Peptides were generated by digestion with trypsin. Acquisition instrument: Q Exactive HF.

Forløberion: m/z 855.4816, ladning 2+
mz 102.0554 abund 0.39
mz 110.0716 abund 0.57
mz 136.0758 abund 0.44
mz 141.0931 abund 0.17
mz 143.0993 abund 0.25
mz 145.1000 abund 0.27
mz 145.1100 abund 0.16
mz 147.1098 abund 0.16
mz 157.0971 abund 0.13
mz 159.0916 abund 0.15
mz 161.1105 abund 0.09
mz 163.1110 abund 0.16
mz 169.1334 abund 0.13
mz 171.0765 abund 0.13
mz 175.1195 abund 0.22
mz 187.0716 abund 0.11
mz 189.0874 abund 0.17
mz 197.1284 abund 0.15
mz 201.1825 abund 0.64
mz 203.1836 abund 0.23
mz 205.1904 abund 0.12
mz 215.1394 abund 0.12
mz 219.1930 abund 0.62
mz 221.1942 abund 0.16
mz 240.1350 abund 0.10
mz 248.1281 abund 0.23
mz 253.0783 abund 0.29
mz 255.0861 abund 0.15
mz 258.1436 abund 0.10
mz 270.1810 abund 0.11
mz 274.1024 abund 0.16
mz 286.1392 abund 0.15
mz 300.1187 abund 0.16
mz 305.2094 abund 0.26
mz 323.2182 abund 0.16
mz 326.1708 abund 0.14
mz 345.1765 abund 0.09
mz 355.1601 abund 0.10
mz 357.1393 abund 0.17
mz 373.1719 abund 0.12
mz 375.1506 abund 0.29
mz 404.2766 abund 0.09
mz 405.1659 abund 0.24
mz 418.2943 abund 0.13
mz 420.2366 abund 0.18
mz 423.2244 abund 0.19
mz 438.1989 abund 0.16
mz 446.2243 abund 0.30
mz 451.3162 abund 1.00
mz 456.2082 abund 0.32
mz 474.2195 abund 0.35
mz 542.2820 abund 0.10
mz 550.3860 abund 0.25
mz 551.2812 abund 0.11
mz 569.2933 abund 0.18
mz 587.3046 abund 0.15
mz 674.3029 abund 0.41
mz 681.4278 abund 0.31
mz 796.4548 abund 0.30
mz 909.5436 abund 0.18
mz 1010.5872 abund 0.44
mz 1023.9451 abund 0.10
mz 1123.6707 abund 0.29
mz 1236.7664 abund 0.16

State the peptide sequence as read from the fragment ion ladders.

The precursor at m/z 855.4816 with charge 2+ has a neutral mass of 1708.949 Da.

Series: y; read from: C-terminus; start: water plus a proton (19.018):
y1 451.3162: +432.2984 = K(+304.21)
y2 550.3860: +99.0698 = V
y3 681.4278: +131.0418 = M
y4 796.4548: +115.0270 = D
y5 909.5436: +113.0888 = L/I
y6 1010.5872: +101.0436 = T
y7 1123.6707: +113.0835 = L/I
y8 1236.7664: +113.0957 = L/I
Spacing between the final y ion and MH+: 473.19 = a gap of unknown composition

b series, N-terminal end first, starting from the mass of a proton (1.007):
b2 189.0874: +188.0801 = a gap consistent with G + M, or S + T
b? 375.1506: +186.0632 = a gap consistent with W, or A + D, or E + G
b? 474.2195: +99.0689 = V
b? 587.3046: +113.0851 = L/I

Together the steps give <gap 188.0801><gap 186.0632>VLLTLDMVK(itraq8), with each open stretch written as its mass. L is written for L/I.

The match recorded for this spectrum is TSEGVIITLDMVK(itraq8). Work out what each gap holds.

TS accounts for the 188.0801 gap (calc. 188.080).
EG accounts for the 186.0632 gap (calc. 186.064).
The peptide's calculated mass is 1708.959 Da.

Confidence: 0.99
Peak annotations: {"y1": 451.3162, "y2": 550.3860, "y3": 681.4278, "y4": 796.4548, "y5": 909.5436, "y6": 1010.5872, "y7": 1123.6707, "y8": 1236.7664, "b2": 189.0874, "b4": 375.1506, "b5": 474.2195, "b6": 587.3046, "b2-H2O": 171.0765, "b3-H2O": 300.1187, "b4-H2O": 357.1393, "b5-H2O": 456.2082, "b6-H2O": 569.2933, "a5": 446.2243, "internal GVI": 270.1810, "internal SEG": 274.1024, "internal EGV": 286.1392, "internal SEGV": 373.1719, "imm(E)": 102.0554}